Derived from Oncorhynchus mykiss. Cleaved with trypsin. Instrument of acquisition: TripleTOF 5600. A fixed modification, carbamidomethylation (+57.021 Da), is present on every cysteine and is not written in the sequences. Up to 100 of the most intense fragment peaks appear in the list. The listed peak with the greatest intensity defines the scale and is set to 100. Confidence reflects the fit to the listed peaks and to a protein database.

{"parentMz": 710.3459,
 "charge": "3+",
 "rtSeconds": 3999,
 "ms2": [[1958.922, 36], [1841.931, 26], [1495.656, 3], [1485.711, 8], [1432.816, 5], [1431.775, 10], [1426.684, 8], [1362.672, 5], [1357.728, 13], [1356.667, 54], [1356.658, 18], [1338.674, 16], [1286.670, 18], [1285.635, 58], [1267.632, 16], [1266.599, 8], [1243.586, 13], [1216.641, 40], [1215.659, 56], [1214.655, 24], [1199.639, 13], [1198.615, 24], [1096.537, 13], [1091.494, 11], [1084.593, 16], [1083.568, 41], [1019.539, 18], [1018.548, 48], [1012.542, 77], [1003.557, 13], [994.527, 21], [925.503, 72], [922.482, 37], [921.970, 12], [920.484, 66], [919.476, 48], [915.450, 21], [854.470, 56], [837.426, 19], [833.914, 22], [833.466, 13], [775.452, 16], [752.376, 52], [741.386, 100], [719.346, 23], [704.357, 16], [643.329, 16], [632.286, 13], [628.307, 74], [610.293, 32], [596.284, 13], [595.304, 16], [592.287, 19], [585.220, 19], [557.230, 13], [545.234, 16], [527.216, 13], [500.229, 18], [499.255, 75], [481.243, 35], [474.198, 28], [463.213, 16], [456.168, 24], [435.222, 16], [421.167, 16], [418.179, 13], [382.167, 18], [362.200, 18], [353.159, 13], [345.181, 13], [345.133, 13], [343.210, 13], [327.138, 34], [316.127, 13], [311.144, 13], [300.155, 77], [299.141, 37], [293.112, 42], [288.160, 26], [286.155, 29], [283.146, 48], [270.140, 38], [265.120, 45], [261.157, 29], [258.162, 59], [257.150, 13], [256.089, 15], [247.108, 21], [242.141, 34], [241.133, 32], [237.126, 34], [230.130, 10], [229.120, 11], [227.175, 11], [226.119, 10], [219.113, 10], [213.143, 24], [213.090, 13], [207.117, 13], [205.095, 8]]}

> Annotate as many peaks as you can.
y2 (261.16) | y3 (362.20) | y4 (499.26) | y5 (628.31) | y6 (741.39) | y7 (854.47) | y8 (925.50) | y9 (1012.54) | y10 (1083.57) | y11 (1198.62) | y12 (1285.64) | y12^2 (643.33) | y13 (1356.67) | y14^2 (752.38) | y15^2 (833.91) | y16^2 (915.45) | y17 (1958.92) | b3 (300.16) | b4 (463.21) | y3-NH3 (345.18) | y4-H2O (481.24) | y4-H2O^2 (241.13) | y5-H2O (610.29) | y9-H2O (994.53) | y12-H2O (1267.63) | y13-H2O (1338.67) | y14-H2O (1485.71) | a4 (435.22) | internal FA (219.11) | internal II (227.18) | internal VE (229.12) | internal EY-CO (265.12) | internal EY (293.11) | internal HTN (353.16) | internal YYF (474.20)

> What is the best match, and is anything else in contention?
AVEYYFASDASAIIEHTNK
Est. probability: 0.99